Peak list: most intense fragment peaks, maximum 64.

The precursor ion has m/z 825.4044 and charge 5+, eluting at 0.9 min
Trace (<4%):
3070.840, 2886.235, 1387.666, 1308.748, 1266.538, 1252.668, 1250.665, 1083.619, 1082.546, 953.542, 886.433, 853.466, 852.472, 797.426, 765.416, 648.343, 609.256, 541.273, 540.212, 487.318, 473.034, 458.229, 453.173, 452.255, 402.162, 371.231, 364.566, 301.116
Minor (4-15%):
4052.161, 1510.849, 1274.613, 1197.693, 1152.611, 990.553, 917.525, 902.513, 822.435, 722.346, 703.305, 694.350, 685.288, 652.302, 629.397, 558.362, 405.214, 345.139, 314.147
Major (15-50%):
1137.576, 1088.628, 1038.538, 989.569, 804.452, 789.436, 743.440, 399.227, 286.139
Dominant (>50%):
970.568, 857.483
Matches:
- NGTSGASGATGQNGQTYSEQAIQYLQGQQNILNNAANLLK (confidence 0.60)
Neutral mass: 4121.986 Da
Assigned peaks:
* 314.147 = internal QGQ
* 345.139 = internal SEQ
* 405.214 = internal IQY
* 487.318 = y(4)
* 558.362 = y(5)
* 629.397 = y(6)
* 685.288 = b(9)-H2O
* 703.305 = b(9)
* 743.440 = y(7)
* 857.483 = y(8)
* 953.542 = y(9)-NH3
* 970.568 = y(9)
* 1197.693 = y(11)

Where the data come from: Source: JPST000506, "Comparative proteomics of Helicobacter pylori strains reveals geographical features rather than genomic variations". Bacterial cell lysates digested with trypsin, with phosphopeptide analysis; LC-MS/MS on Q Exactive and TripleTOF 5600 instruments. The sample: organism: Helicobacter pylori. The protein sample was treated with trypsin for digestion.